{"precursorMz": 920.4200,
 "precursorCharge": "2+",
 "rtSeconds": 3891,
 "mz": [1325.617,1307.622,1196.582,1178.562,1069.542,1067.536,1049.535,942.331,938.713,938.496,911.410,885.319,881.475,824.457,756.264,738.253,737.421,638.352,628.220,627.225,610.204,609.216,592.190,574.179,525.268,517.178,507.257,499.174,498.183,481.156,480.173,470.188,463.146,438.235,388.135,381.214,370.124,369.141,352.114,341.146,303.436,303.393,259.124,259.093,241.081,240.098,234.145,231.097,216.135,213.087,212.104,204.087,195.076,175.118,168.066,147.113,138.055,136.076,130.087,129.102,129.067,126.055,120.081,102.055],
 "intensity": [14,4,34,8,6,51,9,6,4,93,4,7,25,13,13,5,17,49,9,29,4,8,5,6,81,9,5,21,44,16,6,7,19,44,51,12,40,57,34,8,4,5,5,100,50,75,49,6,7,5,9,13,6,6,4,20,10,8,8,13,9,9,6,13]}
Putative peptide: QQEEEEEGGSVLSGFSK (near certain)
PTMs: none
Chemical formula: C76H118N20O33
Calculated mass: 1838.8170 Da
Mass error: +4.6 ppm
Share of listed intensity explained: 81%
Bond coverage: 13 of 16
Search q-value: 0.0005
Precursor neutral mass: 1838.825 Da
Peptide ends: one end was not made by the enzyme
Peak labels:
m/z 147.113: y1
m/z 234.145: y2
m/z 381.214: y3
m/z 438.235: y4
m/z 525.268: y5
m/z 638.352: y6
m/z 737.421: y7
m/z 824.457: y8
m/z 881.475: y9
m/z 938.496: y10
m/z 1067.536: y11
m/z 1196.582: y12
m/z 1325.617: y13
m/z 129.102: y1-H2O
m/z 130.087: y1-NH3
m/z 216.135: y2-H2O
m/z 507.257: y5-H2O
m/z 1049.535: y11-H2O
m/z 1178.562: y12-H2O
m/z 1307.622: y13-H2O
m/z 240.098: b2-NH3
m/z 369.141: b3-NH3
m/z 498.183: b4-NH3
m/z 627.225: b5-NH3
m/z 756.264: b6-NH3
m/z 885.319: b7-NH3
m/z 942.331: b8-NH3
m/z 911.410: p-H2O^2
m/z 231.097: internal-EE-CO
m/z 241.081: internal-EE-H2O
m/z 259.093: internal-EE
m/z 370.124: internal-EEE-H2O
m/z 388.135: internal-EEE
m/z 517.178: internal-EEEE
m/z 102.055: imm. E
m/z 120.081: imm. F

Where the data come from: The proteins were cleaved with trypsin. Note that fragmentation was by HCD.